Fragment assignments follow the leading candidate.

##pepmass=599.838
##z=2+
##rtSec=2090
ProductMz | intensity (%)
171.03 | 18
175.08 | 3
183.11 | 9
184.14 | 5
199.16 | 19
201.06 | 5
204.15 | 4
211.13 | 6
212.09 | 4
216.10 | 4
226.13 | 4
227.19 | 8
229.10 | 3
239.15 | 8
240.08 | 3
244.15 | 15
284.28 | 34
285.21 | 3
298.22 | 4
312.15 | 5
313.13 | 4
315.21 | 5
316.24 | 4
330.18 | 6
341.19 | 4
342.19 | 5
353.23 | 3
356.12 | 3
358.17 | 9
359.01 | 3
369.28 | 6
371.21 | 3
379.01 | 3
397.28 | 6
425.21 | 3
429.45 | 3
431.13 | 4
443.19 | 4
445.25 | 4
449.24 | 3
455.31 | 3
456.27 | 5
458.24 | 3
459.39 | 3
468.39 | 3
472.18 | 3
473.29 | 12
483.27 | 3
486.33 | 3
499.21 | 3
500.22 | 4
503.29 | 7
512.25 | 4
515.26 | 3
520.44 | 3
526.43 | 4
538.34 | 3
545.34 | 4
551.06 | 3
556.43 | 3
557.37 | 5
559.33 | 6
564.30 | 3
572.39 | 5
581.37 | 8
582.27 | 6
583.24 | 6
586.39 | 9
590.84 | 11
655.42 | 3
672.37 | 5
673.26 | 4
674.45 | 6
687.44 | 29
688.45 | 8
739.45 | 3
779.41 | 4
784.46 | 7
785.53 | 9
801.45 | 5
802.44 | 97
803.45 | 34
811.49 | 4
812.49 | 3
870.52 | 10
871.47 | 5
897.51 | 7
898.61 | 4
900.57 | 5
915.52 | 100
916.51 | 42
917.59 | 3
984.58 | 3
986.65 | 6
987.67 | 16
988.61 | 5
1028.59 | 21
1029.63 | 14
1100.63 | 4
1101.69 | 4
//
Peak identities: 244.15: y2 | 358.17: y3 | 473.29: y4 | 586.39: y5 | 687.44: y6 | 802.44: y7 | 915.52: y8 | 1028.59: y9 | 171.03: b2 | 284.28: b3 | 397.28: b4 | 512.25: b5 | 227.19: y2-NH3 | 341.19: y3-NH3 | 455.31: y4-H2O | 456.27: y4-NH3 | 784.46: y7-H2O | 897.51: y8-H2O | 369.28: a4 | 590.84: p-H2O(2+) | 359.01: y3 13C | 688.45: y6 13C | 803.45: y7 13C | 898.61: y8-H2O 13C | 916.51: y8 13C | 1029.63: y9 13C
Likeliest peptide: GLIIDTLDNPK
Match confidence: 99%
Formula: C53H91N13O18; Theoretical neutral mass: 1197.6605 Da; Share of listed intensity explained: 59%; Cleavages seen: 8 of 10; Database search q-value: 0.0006; Observed mass: 1197.661 Da

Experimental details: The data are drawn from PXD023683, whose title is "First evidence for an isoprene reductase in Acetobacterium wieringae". Pooled cell aggregates bead-beaten, 30 kDa filter washed, FASP with DTT/iodoacetamide and trypsin; nanoLC C18 30 min gradient, Orbitrap Fusion Lumos positive ESI data-dependent acquisition, label-free. Digestion enzyme: trypsin. Instrument: Orbitrap Fusion Lumos (fragmentation by HCD). MS2 resolution: low (0.5 m/z tolerance).